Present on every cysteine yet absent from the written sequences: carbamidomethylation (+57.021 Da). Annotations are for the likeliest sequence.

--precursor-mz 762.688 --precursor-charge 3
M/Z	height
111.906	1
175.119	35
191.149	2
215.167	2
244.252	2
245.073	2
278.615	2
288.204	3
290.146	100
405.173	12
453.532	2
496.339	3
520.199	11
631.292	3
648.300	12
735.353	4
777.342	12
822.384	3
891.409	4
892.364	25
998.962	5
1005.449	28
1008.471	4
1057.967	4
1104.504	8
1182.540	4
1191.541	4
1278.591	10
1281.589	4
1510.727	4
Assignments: [(175.12, "y1"), (290.15, "y2"), (405.17, "y3"), (520.20, "y4"), (648.30, "y5"), (777.34, "y6"), (892.36, "y7"), (1005.45, "y8"), (1104.50, "y9"), (1191.54, "y10"), (1278.59, "y11"), (735.35, "b7"), (822.38, "b8"), (1008.47, "b10"), (1182.54, "b12"), (1281.59, "b13"), (998.96, "b19++"), (631.29, "y11-NH3++"), (891.41, "b9-H2O")]
Putative IDs:
#1 RGSISSM(ox)SSVSSVLDEKDDDR [0.99]
PTMs: oxidation on M7; Chemical formula: C89H152N28O40S; Theoretical neutral mass: 2285.0441 Da; Intensity explained: 91%; Backbone bonds with an ion: 13 of 20; Source protein: Rabenosyn-5 (RBSN, Q9H1K0); Position in protein: 228-248; Precursor neutral mass: 2285.042 Da; Order taken from the database: R1-M7, S9-V10

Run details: The sample is from Homo sapiens. The proteins were cleaved with trypsin. The fragments were produced by HCD.